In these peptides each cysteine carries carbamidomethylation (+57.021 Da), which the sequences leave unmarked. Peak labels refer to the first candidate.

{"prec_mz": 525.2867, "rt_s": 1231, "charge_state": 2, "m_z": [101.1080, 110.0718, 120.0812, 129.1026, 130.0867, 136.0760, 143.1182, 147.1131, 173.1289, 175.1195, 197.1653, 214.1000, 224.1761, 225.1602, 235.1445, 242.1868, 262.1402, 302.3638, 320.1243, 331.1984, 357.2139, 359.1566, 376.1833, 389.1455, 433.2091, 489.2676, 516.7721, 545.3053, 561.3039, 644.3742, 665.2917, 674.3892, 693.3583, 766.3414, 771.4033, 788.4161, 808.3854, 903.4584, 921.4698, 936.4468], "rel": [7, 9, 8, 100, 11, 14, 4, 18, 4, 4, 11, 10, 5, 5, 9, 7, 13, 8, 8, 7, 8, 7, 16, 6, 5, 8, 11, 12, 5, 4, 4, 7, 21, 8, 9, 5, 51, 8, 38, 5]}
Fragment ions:
y1 +K	147.1131
y2 +D	262.1402
y3 +N	376.1833
y4 +L	489.2676
y6 +GF	693.3583
y7 +D	808.3854
y8 +L	921.4698
b2 +KL	242.1868
b3 +D	357.2139
b5 +GF	561.3039
b6 +L	674.3892
b8 +ND	903.4584
y1-H2O	129.1026
y1-NH3	130.0867
y3-NH3	359.1566
b2-H2O	224.1761
b2-NH3	225.1602
b7-NH3	771.4033
a1	101.1080
parent-NH3++	516.7721
internal-DGF	320.1243
internal-LDGF	433.2091
immonium F	120.0812
Best candidate: KLDGFLNDK
How sure: 99%
PTMs: none
Molecular formula: C47H76N12O15
Monoisotopic mass: 1048.5553 Da
Matched intensity: 75%
Cleavages seen: 7 of 8
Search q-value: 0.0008
Neutral mass: 1048.559 Da
Stretches of unproven order: G4-F5

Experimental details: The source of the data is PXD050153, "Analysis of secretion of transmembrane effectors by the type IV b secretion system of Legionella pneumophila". Organism of origin: Legionella pneumophila. Protease: trypsin. Acquisition: HCD on Q Exactive.